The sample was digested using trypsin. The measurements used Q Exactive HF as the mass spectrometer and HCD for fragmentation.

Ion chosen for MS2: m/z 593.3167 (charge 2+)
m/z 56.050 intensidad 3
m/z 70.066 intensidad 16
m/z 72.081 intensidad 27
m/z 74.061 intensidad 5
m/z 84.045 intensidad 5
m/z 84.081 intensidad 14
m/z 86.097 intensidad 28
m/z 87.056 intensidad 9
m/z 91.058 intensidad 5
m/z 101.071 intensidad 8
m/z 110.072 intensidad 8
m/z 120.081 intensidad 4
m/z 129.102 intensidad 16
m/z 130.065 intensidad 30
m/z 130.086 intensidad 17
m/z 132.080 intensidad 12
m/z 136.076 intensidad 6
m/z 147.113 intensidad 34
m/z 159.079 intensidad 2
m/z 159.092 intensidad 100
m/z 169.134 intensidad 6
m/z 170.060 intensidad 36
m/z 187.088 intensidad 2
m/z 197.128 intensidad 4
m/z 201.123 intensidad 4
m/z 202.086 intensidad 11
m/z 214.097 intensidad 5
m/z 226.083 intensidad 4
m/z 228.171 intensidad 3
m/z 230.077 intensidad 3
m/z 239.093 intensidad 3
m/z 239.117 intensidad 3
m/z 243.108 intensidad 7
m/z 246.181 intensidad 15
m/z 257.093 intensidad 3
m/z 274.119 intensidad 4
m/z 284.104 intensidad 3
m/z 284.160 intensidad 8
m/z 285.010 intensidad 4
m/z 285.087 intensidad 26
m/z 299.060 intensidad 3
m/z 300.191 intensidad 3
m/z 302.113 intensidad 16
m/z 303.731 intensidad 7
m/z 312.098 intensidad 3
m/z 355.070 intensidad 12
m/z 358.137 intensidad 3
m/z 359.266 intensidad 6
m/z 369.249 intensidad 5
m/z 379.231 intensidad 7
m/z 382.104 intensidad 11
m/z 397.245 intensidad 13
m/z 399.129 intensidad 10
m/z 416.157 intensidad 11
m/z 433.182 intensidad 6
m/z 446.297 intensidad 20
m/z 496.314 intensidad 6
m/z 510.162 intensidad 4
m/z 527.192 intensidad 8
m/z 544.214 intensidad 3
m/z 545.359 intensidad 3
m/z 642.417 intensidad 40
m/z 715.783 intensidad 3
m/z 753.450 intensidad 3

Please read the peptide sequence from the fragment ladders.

The 2+ precursor ion, m/z 593.3167, has neutral mass 1184.619 Da.

y series | from C-terminus | start H2O + H+ (19.018):
y1 147.113: +128.095 = K
y2 246.181: +99.068 = V
y3 359.266: +113.085 = L/I
y4 446.297: +87.031 = S
y6 642.417: +196.120 = perhaps P + V (order unknown)
Gap from the last y ion to MH+: 543.21 = residues not identified by this step

b series, N-terminal end first, starting from the mass of a proton (1.007):
b2 302.113: +301.106 = perhaps D + W (order unknown)
b3 416.157: +114.044 = N
b4 544.214: +128.057 = Q

The steps fix [gap 301.106]NQ[gap 196.120]SLVK, where a mass stands for residues that they leave open. Mass does not tell L from I, so L stands for either.

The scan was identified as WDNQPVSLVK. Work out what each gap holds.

- WD: calculated 301.106, observed 301.106
- PV: calculated 196.121, observed 196.120
Whole peptide: calculated 1184.619 Da, measured 1184.619.

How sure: confident, 99%
Assigned peaks:
* 147.113 = y1
* 246.181 = y2
* 359.266 = y3
* 446.297 = y4
* 642.417 = y6
* 302.113 = b2
* 416.157 = b3
* 544.214 = b4
* 129.102 = y1-18
* 130.086 = y1-17
* 228.171 = y2-18
* 753.450 = y7-17
* 284.104 = b2-18
* 399.129 = b3-17
* 527.192 = b4-17
* 274.119 = a2
* 169.134 = int PV-28
* 197.128 = int PV
* 201.123 = int SL
* 230.077 = int DN
* 243.108 = int NQ
* 284.160 = int PVS
* 300.191 = int VSL
* 358.137 = int DNQ
* 397.245 = int PVSL
* 496.314 = int PVSLV
* 70.066 = Imm-P
* 72.081 = Imm-V
* 84.045 = Imm-Q-17
* 84.081 = Imm-K-17
* 86.097 = Imm-L/I
* 87.056 = Imm-N
* 101.071 = Imm-Q
* 159.092 = Imm-W